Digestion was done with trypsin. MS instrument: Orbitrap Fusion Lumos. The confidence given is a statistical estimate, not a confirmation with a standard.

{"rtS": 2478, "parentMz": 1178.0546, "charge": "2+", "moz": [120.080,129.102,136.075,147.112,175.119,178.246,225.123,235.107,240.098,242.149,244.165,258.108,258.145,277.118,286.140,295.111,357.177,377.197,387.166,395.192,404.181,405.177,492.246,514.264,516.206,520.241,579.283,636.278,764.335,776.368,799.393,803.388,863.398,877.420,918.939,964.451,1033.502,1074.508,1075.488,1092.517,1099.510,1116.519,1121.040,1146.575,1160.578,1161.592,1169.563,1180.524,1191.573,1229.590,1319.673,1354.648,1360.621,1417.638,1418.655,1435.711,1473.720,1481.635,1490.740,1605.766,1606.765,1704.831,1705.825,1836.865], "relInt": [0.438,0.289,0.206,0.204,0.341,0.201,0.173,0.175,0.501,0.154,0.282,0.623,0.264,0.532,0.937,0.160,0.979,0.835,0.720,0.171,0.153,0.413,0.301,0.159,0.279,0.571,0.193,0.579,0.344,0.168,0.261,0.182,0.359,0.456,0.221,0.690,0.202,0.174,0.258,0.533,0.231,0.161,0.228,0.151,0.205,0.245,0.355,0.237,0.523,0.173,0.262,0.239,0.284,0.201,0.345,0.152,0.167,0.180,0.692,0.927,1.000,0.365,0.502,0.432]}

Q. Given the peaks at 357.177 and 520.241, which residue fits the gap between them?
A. Difference 163.064, in line with tyrosine (Y) (residue mass 163.063).

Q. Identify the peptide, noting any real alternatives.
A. DGLAYMVDGNKVQSLQGSDMAR (99%)

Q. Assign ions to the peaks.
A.
m/z 136.08: immonium Y
m/z 175.12: y1
m/z 235.11: internal AY
m/z 242.15: internal LQ
m/z 258.15: a3
m/z 286.14: b3
m/z 295.11: internal YM
m/z 357.18: b4
m/z 377.20: y3
m/z 492.25: a5
m/z 520.24: b5
m/z 636.28: y6
m/z 764.34: y7
m/z 803.39: y15++
m/z 877.42: y8
m/z 964.45: y9
m/z 1074.51: y10-H2O
m/z 1075.49: y10-NH3
m/z 1092.52: y10
m/z 1191.57: y11
m/z 1319.67: y12
m/z 1473.72: y14-NH3
m/z 1490.74: y14
m/z 1605.77: y15
m/z 1606.77: y15 13C
m/z 1704.83: y16
m/z 1705.83: y16 13C

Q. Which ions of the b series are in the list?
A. b3, b4 and b5.

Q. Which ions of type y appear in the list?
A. y1, y3, y6, y7, y8, y9, y10, y11, y12, y14, y15 and y16.

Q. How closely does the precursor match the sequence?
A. Since the calculated m/z is 1178.0570, the error works out to -2.1 ppm.